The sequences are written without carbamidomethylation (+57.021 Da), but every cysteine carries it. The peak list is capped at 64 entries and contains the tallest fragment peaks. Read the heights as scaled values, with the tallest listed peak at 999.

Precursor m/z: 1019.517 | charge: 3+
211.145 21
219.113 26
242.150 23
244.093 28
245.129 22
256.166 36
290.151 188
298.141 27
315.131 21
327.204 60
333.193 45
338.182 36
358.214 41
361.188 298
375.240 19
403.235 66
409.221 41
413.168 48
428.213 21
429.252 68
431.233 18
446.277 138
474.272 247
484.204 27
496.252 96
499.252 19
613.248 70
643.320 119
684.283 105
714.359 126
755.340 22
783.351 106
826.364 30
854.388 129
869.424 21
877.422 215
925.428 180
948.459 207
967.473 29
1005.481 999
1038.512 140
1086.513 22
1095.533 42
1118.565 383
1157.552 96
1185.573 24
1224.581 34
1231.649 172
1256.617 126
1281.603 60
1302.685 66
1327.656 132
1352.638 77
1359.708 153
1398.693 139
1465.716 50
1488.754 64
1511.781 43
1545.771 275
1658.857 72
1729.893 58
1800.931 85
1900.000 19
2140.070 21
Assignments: 211.15 is int LP | 219.11 is int AF | 242.15 is int AVA | 244.09 is int GEG | 256.17 is int AAI | 290.15 is b3 | 298.14 is int PAE | 315.13 is int GEGA | 333.19 is a4 | 338.18 is y2 | 361.19 is b4 | 403.24 is int AFAL | 409.22 is y3 | 413.17 is int PAED | 429.25 is int FALP | 446.28 is a5 | 474.27 is b5 | 484.20 is int PAEDA | 496.25 is y4 | 613.25 is int PAEDAE | 643.32 is y5 | 714.36 is y6 | 877.42 is y7 | 948.46 is y8 | 1005.48 is y9 | 1086.51 is b11 | 1118.57 is y10 | 1157.55 is b12 | 1231.65 is y11 | 1256.62 is b13 | 1302.69 is y12 | 1327.66 is b14 | 1359.71 is y13 | 1398.69 is b15 | 1488.75 is y14 | 1511.78 is b16 | 1545.77 is y15 | 1658.86 is y16 | 1729.89 is y17 | 1800.93 is y18 | 1900.00 is y19
Hits: {"AAFALPAEDAEAVAAIGEGALLGAYAFSAYR": "99%"}
Molecular formula: C140H210N34O43
Calculated monoisotopic mass: 3055.5291 Da
Explained intensity: 80%
Backbone bonds with an ion: 22 of 30
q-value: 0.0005
Species: Streptomyces rimosus
Precursor neutral mass: 3055.529 Da
Order not fixed by the main ion series: A1-F3, P6-E11, Y30-R31

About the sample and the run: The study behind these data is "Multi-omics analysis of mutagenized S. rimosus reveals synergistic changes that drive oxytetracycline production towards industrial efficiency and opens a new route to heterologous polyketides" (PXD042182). This one is from Streptomyces rimosus subsp. rimosus. Multi-omics comparison of wild-type Streptomyces rimosus with a classical-mutagenesis oxytetracycline hyperproducer, and a derivative in which the oxytetracycline cluster was deleted, grown in mannitol minimal medium. Label-free proteomes were taken during the oxytetracycline production phase (24 h) in biological triplicates. The runs here are MaxQuant peak-list partitions that each contain spectra from all samples. Recorded for this sample: material: cells. The proteins had been digested by trypsin. Acquired on Q Exactive HF. Fragments with a clear isotope pattern were recalculated as singly charged ions.